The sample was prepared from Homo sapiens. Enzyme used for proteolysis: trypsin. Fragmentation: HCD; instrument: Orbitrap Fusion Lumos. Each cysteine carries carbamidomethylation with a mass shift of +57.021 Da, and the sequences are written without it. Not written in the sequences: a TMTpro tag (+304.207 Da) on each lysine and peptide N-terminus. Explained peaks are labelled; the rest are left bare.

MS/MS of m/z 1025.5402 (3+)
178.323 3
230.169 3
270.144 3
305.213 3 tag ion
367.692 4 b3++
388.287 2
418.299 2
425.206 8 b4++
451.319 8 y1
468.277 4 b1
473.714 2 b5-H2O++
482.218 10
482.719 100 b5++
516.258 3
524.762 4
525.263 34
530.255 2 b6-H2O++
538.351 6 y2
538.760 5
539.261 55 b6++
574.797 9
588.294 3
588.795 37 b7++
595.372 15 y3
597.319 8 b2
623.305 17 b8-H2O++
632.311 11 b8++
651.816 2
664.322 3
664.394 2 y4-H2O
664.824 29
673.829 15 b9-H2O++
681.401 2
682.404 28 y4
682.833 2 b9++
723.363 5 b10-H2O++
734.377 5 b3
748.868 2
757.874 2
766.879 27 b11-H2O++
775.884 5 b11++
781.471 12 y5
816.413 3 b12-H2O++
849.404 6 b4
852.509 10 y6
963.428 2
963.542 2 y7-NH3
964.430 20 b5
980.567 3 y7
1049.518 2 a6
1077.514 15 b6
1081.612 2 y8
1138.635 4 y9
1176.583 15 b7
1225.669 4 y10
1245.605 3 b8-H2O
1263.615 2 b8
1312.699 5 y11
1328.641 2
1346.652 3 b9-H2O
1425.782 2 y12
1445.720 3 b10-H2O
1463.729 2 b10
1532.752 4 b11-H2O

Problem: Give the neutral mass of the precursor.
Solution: Take the m/z, subtract 1.00728, multiply what remains by 3, and you get 3073.599 Da.

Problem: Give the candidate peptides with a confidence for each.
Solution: YEHDDIVSTVSVLSSGTQAVSGSK, almost certain